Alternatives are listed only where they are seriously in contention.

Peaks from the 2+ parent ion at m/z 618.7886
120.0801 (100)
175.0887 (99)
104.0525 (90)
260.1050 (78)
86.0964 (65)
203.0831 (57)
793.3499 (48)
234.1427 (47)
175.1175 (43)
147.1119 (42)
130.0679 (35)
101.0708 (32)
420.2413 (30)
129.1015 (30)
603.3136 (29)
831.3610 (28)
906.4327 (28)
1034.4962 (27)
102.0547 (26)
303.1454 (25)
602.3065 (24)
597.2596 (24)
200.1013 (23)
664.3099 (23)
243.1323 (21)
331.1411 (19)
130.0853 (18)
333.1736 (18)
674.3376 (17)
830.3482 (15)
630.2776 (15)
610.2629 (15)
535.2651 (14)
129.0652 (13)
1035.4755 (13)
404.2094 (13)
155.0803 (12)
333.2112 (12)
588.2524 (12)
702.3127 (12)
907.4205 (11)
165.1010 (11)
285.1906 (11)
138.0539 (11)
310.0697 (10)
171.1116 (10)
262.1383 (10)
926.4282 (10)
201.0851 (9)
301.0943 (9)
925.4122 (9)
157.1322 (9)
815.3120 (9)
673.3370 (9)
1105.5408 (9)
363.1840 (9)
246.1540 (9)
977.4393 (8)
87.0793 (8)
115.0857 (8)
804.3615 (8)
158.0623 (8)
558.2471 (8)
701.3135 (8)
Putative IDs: {"MAGAIEEDSVSK": 0.99}
Formula: C50H85N13O21S
Theoretical neutral mass: 1235.5704 Da
Explained intensity: 59%
Cleavages seen: 11 of 11
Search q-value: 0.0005
Protein: Magnesium transporter MgtE (mgtE, A0A0K2GGS2)
Position in protein: 299-310
Protein's organism: Nitrospira moscoviensis
Precursor neutral mass: 1235.563 Da
Annotated peaks:
- L/I immonium, 86.0964
- internal AG-CO, 101.0708
- E immonium, 102.0547
- M immonium, 104.0525
- internal AG, 129.0652
- y1-H2O, 129.1015
- y1-NH3, 130.0853
- y1, 147.1119
- a2, 175.0887
- internal AGA, 200.1013
- b2, 203.0831
- y2, 234.1427
- internal IE, 243.1323
- b3, 260.1050
- a4, 303.1454
- b4, 331.1411
- y3, 333.2112
- y4, 420.2413
- y5, 535.2651
- y6, 664.3099
- b7, 702.3127
- y7, 793.3499
- y8, 906.4327
- y10, 1034.4962
- y11, 1105.5408

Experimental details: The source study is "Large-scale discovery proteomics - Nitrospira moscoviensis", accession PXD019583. The sample derives from Nitrospira moscoviensis. Sample details: run type: fraction series; strain: M-1; genome: NZ_CP011801.1; material: cells; medium: NOB mineral salts medium with nitrite; setting: membrane bioreactor, steady state; extract: soluble protein fraction, high pH reversed-phase fractionated; fraction: high pH fraction 1. enzyme=trypsin. Mass spectrometer used: Q Exactive.